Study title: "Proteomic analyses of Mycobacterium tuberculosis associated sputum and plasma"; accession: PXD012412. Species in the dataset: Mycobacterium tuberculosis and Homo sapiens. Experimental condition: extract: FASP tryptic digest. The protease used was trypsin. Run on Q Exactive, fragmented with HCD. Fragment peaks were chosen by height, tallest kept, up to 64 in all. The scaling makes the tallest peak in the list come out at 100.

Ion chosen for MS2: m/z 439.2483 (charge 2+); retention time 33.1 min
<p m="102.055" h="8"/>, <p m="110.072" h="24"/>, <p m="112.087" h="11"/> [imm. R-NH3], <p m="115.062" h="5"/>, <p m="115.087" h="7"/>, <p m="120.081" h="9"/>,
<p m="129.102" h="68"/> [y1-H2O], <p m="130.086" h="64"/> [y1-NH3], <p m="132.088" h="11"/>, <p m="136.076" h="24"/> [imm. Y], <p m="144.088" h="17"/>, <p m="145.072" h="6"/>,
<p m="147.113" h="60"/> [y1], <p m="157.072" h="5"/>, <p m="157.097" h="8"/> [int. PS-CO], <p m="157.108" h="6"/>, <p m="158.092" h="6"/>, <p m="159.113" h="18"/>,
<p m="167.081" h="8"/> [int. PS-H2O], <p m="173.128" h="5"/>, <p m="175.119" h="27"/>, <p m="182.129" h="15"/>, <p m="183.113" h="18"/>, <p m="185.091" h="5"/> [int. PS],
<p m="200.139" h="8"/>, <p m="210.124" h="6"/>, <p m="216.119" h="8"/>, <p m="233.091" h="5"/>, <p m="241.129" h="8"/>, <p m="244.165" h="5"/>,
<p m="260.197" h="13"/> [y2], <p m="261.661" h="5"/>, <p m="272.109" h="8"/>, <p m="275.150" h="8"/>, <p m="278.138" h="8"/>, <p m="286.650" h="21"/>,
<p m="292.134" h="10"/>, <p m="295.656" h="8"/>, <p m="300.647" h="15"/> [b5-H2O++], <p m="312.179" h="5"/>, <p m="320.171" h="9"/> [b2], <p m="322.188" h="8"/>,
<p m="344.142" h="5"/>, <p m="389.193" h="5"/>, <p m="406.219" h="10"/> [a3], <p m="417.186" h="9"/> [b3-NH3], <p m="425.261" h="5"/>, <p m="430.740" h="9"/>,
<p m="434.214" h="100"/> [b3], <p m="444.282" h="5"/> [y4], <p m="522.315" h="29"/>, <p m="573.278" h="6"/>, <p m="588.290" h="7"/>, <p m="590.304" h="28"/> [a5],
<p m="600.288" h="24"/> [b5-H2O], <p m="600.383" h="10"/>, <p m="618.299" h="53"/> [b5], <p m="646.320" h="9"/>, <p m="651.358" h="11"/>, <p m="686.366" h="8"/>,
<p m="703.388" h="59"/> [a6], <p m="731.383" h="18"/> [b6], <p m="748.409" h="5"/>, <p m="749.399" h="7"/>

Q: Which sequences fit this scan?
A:
#1 YRNPSLK [strong]

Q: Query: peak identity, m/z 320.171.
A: The ion b2 gives the peak at m/z 320.171; it corresponds to the first 2 residues (YR), charge 1+.

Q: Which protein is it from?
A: CDK-activating kinase assembly factor MAT1 (MNAT1, P51948, Homo sapiens), residues 14 to 20.